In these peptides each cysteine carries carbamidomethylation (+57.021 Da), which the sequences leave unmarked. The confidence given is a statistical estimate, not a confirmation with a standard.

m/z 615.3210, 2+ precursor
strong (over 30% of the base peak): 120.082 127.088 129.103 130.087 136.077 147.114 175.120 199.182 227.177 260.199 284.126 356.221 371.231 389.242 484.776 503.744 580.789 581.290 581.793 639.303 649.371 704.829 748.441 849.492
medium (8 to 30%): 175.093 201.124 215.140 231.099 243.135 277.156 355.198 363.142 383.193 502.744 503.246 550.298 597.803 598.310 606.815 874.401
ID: ENHTVVVFER (confidence 99%)
Chemical formula: C54H84N16O17; Error: +6.0 ppm; Intensity explained: 26%; Protein match: Flavin-containing monooxygenase FMO GS-OX5 (FMOGS-OX5, A8MRX0); Species: Arabidopsis thaliana; Measured neutral mass: 1228.627 Da
Fragment ions: 120.082 -> imm. F, 175.120 -> y1, 363.142 -> b3-18, 484.776 -> y8-18(2+), 550.298 -> y4, 649.371 -> y5, 748.441 -> y6, 849.492 -> y7

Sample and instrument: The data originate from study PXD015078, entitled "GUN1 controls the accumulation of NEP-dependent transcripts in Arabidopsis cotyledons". Sample source (organism): Arabidopsis thaliana. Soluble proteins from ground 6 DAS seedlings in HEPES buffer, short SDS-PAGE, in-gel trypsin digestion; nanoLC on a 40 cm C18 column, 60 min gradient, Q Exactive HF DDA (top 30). The digesting enzyme was trypsin.